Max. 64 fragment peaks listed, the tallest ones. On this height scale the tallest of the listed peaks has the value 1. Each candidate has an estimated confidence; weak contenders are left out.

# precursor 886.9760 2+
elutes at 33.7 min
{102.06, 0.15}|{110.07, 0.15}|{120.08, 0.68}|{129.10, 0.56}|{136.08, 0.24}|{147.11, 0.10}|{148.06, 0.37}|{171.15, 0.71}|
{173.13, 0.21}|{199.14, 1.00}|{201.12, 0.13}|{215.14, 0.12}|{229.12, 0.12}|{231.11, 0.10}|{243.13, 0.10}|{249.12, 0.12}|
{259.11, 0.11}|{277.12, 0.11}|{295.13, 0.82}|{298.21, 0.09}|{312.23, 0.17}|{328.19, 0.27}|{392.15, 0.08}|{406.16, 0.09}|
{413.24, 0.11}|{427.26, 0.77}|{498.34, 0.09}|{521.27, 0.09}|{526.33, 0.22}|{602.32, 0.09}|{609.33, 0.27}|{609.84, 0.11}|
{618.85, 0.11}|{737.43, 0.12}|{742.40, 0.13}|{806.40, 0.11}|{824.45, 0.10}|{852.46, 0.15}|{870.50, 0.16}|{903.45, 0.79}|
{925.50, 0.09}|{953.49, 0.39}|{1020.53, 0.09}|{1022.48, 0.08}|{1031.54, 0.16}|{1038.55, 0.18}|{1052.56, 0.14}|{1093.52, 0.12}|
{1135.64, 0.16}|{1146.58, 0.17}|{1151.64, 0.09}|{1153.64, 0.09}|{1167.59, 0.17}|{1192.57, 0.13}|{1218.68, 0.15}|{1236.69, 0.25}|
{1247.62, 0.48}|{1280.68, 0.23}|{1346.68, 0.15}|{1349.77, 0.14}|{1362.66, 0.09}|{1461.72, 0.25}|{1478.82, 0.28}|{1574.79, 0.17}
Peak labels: 102.06 -> Imm-E, 120.08 -> Imm-F, 148.06 -> y1, 171.15 -> a2, 173.13 -> VT-CO internal, 199.14 -> b2, 201.12 -> VT internal, 215.14 -> TI internal, 229.12 -> LD internal, 243.13 -> IE internal, 277.12 -> y2-H2O, 295.13 -> y2, 312.23 -> b3, 328.19 -> VLD internal, 406.16 -> y3-H2O, 427.26 -> b4, 526.33 -> b5, 609.33 -> PPATIE internal, 609.84 -> b12-H2O++, 618.85 -> b12++, 742.40 -> b7, 806.40 -> y7, 870.50 -> b8, 903.45 -> y8, 1031.54 -> y9, 1135.64 -> b11, 1146.58 -> y10, 1218.68 -> b12-H2O, 1236.69 -> b12, 1247.62 -> y11, 1346.68 -> y12, 1349.77 -> b13, 1461.72 -> y13, 1478.82 -> b14, 1574.79 -> y14
Plausible peptides: {"VVLDVTDKPPATIEFE": 0.99}
Elemental formula: C81H129N17O27
Monoisotopic mass: 1771.9244 Da
Precursor mass error: +7.4 ppm
Bond coverage: 13 of 15
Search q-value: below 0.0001
From protein: GMP synthase [glutamine-hydrolyzing] subunit B (guaAB, Q6LYU3)
Neutral mass: 1771.937 Da
Residues whose order the peaks leave open: P10-A11

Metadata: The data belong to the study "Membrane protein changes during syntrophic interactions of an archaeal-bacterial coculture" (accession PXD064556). Organisms in this study: Nitratidesulfovibrio vulgaris str. Hildenborough and Methanococcus maripaludis S2. Conditions of this sample: treatment: monoculture; material: whole cells; medium: CCMA medium, anaerobic, 37 °C; time: stationary phase. The digesting enzyme was trypsin. Spectra were acquired by HCD fragmentation; the instrument was Orbitrap Exploris 480.